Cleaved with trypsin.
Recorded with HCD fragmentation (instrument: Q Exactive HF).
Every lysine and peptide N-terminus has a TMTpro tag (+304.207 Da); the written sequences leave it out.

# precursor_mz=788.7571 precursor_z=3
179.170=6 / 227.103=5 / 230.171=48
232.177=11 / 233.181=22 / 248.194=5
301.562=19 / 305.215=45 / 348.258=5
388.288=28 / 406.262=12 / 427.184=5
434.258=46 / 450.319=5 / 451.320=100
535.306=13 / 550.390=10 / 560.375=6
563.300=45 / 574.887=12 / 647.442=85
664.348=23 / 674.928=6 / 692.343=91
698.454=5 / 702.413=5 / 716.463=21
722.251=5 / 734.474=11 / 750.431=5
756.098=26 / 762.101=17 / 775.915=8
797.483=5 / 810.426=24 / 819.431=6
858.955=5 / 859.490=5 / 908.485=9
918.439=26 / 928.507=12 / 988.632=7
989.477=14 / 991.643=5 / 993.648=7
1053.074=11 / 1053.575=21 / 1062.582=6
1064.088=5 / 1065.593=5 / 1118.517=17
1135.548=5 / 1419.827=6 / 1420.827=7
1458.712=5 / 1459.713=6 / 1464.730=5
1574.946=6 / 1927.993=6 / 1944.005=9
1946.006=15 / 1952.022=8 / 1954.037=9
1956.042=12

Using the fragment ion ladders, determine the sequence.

The neutral mass calculated from the precursor m/z 788.7571 and charge 3+ is 2363.249 Da.

Beginning at water plus a proton (19.018), read the y ions from the C-terminus:
y1 451.320: +432.302 = K(+304.21)
y2 550.390: +99.070 = V
y3 647.442: +97.052 = P
Final y -> MH+: 1716.81 = residues not identified by this step

Beginning at a proton (1.007), read the b ions from the N-terminus:
b1 434.258: +433.251 = E with the terminal +304.21
b2 563.300: +129.042 = E
b3 692.343: +129.043 = E
b5 918.439: +226.096 = maybe E + P; order not shown
b6 989.477: +71.038 = A
b7 1118.517: +129.040 = E

b 1118.517 plus y 647.442 differs from the neutral mass plus two protons by 599.31 = residues not identified by this step

Together the steps give EEE[226.096 Da]AE[599.31 Da]PVK, with each open stretch written as its mass.

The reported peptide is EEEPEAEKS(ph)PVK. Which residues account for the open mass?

PE weighs 226.095, for the gap of 226.096.
K(tmtpro)S(ph) weighs 599.300, for the gap of 599.31.
The peptide's calculated mass is 2363.244 Da.

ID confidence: 0.99
Identified fragments:
227.10 internal EP
305.22 tag ion
406.26 a_1
427.18 internal EPEA
434.26 b_1
451.32 y_1
535.31 a_2
550.39 y_2
563.30 b_2
574.89 y_5-H3PO4²⁺
647.44 y_3
664.35 a_3
674.93 y_7-H3PO4²⁺
692.34 b_3
716.46 y_4-H3PO4
756.10 precursor-H3PO4³⁺
775.92 b_8²⁺
810.43 b_9-H3PO4²⁺
858.96 b_10-H3PO4²⁺
859.49 internal PEAEK
908.49 b_11-H3PO4²⁺
918.44 b_5
989.48 b_6
1118.52 b_7
1574.95 y_9-H3PO4